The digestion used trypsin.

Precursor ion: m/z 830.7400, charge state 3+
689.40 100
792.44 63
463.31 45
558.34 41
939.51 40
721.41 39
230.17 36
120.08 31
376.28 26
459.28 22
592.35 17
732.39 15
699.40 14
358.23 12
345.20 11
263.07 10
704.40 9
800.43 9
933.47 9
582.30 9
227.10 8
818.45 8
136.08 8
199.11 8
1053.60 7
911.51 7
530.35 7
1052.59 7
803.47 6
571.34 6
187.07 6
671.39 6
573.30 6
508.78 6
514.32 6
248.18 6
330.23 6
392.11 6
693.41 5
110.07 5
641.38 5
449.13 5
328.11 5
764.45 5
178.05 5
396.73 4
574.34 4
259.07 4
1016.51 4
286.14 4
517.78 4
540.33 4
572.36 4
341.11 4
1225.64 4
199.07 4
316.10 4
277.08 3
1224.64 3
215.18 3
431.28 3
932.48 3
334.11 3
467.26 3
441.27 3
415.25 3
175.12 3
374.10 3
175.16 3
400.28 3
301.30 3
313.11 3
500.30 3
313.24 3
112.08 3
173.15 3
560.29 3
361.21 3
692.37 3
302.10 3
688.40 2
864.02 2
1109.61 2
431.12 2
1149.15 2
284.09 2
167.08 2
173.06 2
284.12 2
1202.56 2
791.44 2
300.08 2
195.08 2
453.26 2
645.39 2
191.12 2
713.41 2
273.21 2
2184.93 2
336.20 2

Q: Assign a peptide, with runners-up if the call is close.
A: [+229.1629]-QTVYAFLGDGEM[+15.9949]DEPESK[+229.1629] (very high, 99%)

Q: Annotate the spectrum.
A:
120.08 immonium F
136.08 immonium Y
173.06 GD internal
187.07 GE internal
199.11 EP-CO internal
227.10 EP internal
230.17 whole tag
259.07 EM[+15.9949]-H2O internal
263.07 M[+15.9949]D internal
277.08 EM[+15.9949] internal
284.09 DGE-H2O internal
286.14 LGD internal
302.10 DGE internal
316.10 GEM[+15.9949]-H2O internal
330.23 a1
334.11 GEM[+15.9949] internal
336.20 y4-H2O^2
345.20 y4^2
358.23 b1
374.10 EM[+15.9949]D-H2O internal
376.28 y1
392.11 EM[+15.9949]D internal
431.28 a2
441.27 b2-H2O
449.13 DGEM[+15.9949] internal
459.28 b2
463.31 y2
530.35 a3
540.33 b3-H2O
558.34 b3
574.34 y3-H2O
592.35 y3
671.39 y4-H2O
689.40 y4
693.41 a4
721.41 b4
764.45 a5
792.44 b5
800.43 y5-H2O
818.45 y5
911.51 a6
933.47 y6
939.51 b6
1016.51 y7-CH4SO
1052.59 b7
1053.60 b7+i
1109.61 b8
1224.64 b9
1225.64 b9+i

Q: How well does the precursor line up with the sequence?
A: Taking 830.7419 as the calculated m/z, the error equals -2.2 ppm.

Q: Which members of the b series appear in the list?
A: b1, b2, b3, b4, b5, b6, b7, b8 and b9.

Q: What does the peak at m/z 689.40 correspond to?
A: The ion y4 gives the peak at m/z 689.40; it corresponds to the last 4 residues (PESK), charge 1+.